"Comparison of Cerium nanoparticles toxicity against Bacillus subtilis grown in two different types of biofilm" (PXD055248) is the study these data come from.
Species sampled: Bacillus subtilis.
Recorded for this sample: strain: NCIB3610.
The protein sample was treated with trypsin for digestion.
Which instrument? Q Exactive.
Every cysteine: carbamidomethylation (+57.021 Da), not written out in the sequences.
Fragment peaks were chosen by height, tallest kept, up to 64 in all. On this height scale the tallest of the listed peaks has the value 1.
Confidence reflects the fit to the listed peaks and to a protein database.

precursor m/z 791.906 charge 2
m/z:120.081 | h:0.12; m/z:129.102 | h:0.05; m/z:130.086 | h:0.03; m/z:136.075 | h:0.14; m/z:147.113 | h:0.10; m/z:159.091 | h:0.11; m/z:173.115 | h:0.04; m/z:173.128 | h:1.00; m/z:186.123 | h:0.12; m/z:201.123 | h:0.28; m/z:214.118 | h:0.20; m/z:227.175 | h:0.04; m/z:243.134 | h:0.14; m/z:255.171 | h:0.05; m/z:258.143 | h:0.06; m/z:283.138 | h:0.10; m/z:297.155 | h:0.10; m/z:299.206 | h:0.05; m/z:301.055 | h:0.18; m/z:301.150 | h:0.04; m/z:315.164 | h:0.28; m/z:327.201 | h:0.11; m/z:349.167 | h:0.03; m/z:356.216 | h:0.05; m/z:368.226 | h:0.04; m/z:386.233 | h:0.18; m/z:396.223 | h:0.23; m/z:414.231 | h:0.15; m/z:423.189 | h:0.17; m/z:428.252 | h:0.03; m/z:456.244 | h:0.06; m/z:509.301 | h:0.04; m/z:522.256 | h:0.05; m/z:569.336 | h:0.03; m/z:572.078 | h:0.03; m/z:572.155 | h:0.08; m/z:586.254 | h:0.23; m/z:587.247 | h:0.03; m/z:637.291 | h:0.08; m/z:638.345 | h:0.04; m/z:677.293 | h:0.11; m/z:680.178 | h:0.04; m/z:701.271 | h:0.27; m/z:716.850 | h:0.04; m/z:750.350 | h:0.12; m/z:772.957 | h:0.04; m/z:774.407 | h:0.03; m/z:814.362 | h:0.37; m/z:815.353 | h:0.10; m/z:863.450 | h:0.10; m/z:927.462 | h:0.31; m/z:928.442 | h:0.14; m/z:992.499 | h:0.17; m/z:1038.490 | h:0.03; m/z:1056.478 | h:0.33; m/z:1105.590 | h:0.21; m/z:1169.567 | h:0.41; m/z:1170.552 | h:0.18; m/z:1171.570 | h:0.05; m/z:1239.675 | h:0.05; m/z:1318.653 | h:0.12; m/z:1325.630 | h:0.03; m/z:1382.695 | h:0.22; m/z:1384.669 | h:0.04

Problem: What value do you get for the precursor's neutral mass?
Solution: Neutral mass = 2 × (m/z − 1.00728) = 1581.797 Da.

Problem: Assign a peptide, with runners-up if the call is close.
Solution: SIGGVLEILDYM(ox)EK
P(correct): 0.99

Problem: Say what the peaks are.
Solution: 147.113 y1, 423.189 y3, 586.254 y4, 701.271 y5, 814.362 y6, 927.462 y7, 1056.478 y8, 1169.567 y9, 1382.695 y12, 201.123 b2, 258.143 b3, 315.164 b4, 414.231 b5, 129.102 y1-H2O, 130.086 y1-NH3, 522.256 y4-CH4SO, 863.450 y7-CH4SO, 1038.490 y8-H2O, 297.155 b4-H2O, 396.223 b5-H2O, 509.301 b6-H2O, 638.345 b7-H2O, 173.128 a2, 214.118 int. GGV, 227.175 int. IL, 243.134 int. LE, 327.201 int. IGGV, 356.216 int. LEI, 136.075 Imm-Y

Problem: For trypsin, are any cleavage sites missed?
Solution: None.